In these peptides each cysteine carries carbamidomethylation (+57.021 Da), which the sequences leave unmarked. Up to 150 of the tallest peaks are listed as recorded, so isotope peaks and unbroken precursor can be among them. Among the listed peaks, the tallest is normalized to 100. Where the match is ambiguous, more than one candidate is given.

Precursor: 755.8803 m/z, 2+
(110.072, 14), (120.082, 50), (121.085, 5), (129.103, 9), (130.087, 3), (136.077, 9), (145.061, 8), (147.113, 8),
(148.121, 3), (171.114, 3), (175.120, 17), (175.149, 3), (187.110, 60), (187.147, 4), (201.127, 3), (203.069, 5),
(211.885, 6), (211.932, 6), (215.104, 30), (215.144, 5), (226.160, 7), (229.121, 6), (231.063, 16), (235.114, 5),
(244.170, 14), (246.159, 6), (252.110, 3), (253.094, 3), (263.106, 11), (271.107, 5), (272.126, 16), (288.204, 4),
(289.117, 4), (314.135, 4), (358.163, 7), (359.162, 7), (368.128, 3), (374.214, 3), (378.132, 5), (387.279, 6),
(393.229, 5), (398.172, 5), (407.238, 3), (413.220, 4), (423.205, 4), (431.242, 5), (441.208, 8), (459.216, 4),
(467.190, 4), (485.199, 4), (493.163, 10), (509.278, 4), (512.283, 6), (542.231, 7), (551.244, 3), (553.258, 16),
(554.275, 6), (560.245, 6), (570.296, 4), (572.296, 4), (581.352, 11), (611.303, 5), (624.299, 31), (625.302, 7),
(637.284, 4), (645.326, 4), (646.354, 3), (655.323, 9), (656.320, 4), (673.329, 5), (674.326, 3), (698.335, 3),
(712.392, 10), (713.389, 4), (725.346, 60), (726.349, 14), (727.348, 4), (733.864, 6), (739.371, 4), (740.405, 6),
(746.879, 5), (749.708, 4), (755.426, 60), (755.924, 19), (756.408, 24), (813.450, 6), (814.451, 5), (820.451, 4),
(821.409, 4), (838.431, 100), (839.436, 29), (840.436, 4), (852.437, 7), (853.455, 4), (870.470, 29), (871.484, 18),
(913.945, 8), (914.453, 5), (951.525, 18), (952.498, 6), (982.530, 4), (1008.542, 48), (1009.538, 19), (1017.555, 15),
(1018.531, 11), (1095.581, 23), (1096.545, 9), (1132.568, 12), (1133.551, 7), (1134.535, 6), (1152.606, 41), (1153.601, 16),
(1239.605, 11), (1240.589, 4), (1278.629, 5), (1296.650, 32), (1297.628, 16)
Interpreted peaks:
y1+ 175.120
y2+ 246.159
y3+ 393.229
y4+ 553.258
y5+ 624.299
y6+ 725.346
y7+ 838.431
y8+ 951.525
y9+ 1008.542
y10+ 1095.581
y11+ 1152.606
y12+ 1239.605
y13+ 1296.650
b2+ 215.104
b3+ 272.126
b4+ 359.162
b7+ 560.245
b8+ 673.329
y7-NH3+ 821.409
y12-H2O++ 611.303
y13-H2O+ 1278.629
b5-H2O+ 398.172
b6-H2O+ 485.199
b7-H2O+ 542.231
b8-H2O+ 655.323
a2+ 187.110
a8+ 645.326
parent-H2O++ 746.879
internal GS 145.061
internal GI 171.114
internal GSGS 289.117
imm(F) 120.082
imm(F) iso1 121.085
y5+ iso1 625.302
b8-H2O+ iso1 656.320
b8+ iso1 674.326
y6+ iso1 726.349
y6+ iso2 727.348
y7+ iso1 839.436
y7+ iso2 840.436
y9+ iso1 1009.538
y11+ iso1 1153.601
Plausible peptides: {"DVGSGSGILTACFAR": 0.99}
Mods: only the fixed ones
Formula: C63H103N19O22S
Calculated mass: 1509.7246 Da
Precursor mass error: +14.2 ppm
Matched intensity: 56%
Cleavages seen: 13 of 14
From protein: Protein-L-isoaspartate(D-aspartate) O-methyltransferase (PCMT1, P22061)
Residues the ladder does not order: D1-V2

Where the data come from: The sample analysed here came from Homo sapiens. Sample details: strain: HK-2; material: cells. Digest: trypsin. Peptides were fragmented with HCD and the spectra were recorded on Q Exactive.